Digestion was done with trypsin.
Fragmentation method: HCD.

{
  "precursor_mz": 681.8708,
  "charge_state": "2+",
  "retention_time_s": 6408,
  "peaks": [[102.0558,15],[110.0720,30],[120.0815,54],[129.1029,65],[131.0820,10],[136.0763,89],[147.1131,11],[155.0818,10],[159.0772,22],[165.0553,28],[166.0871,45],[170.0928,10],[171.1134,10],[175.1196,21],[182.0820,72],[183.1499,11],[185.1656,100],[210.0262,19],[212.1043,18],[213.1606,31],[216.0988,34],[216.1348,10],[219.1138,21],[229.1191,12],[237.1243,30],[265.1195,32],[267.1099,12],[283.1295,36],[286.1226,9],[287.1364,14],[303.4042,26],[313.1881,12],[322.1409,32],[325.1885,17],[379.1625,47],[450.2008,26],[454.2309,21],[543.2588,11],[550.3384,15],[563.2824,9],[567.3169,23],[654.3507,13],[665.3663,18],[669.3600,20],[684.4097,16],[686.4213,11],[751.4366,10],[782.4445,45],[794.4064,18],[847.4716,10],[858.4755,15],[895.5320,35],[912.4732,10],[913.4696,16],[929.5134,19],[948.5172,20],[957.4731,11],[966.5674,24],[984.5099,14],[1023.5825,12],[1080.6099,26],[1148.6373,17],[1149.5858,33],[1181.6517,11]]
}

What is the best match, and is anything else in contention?
* KSPNLEILAGGTY	0.99

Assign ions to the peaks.
* 102.06 = immonium E
* 136.08 = immonium Y
* 182.08 = y1
* 216.10 = internal-GGT
* 216.13 = b2
* 265.12 = y2-18
* 283.13 = y2
* 287.14 = internal-AGGT
* 313.19 = b3
* 322.14 = y3-18
* 325.19 = internal-PNL
* 379.16 = y4-18
* 450.20 = y5-18
* 454.23 = internal-PNLE
* 563.28 = y6-18
* 567.32 = internal-PNLEI
* 669.36 = b6
* 782.44 = b7
* 895.53 = b8
* 966.57 = b9
* 1023.58 = b10
* 1080.61 = b11
* 1181.65 = b12

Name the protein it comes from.
Multifunctional fusion protein (P5CDh1, Q8T3P0), residues 419 to 431.

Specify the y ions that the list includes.
y1 and y2.

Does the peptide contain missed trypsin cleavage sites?
n = 1; after K1.

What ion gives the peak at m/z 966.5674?
m/z 966.5674 represents b9, namely the first 9 residues (KSPNLEILA), charge 1+.